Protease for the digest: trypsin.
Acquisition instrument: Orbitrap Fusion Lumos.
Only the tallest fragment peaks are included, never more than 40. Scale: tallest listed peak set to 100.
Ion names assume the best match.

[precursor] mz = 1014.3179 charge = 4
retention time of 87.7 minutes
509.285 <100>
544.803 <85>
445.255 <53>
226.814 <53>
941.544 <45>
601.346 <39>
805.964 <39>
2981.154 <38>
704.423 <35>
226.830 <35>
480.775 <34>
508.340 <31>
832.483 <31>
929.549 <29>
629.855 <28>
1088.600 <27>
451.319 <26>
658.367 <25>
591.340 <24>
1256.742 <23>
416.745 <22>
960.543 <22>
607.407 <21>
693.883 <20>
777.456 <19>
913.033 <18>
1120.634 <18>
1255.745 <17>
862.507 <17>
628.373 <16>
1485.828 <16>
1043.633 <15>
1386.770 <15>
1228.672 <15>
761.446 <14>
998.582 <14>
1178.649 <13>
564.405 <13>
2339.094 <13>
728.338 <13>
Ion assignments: 451.32 (y1+ +K[TMTpro]); 508.34 (y2+ +G); 607.41 (y3+ +V); 929.55 (y6+ +GHQ); 1255.75 (y10+); 628.37 (y10++); 777.46 (y14++); 805.96 (y15++ +G); 862.51 (y16++ +L); 913.03 (y17++ +T); 941.54 (y18++ +G); 1120.63 (y22++); 1228.67 (y24++ +TD); 591.34 (b3+ +[TMTpro]-NTA); 704.42 (b4+ +I); 761.45 (b5+ +G); 832.48 (b6+ +A); 960.54 (b8+ +GA); 1088.60 (b10+ +GA); 1386.77 (b14+); 1485.83 (b15+ +V); 1256.74 (y10+ isotope)
Peptide call: [TMTpro]-NTAIGAGAGALGGAVLTDGSTLGTLGGAAVGGVIGHQVGK[TMTpro] (99%)
Calculated monoisotopic mass: 4053.2468 Da | Intensity explained: 46%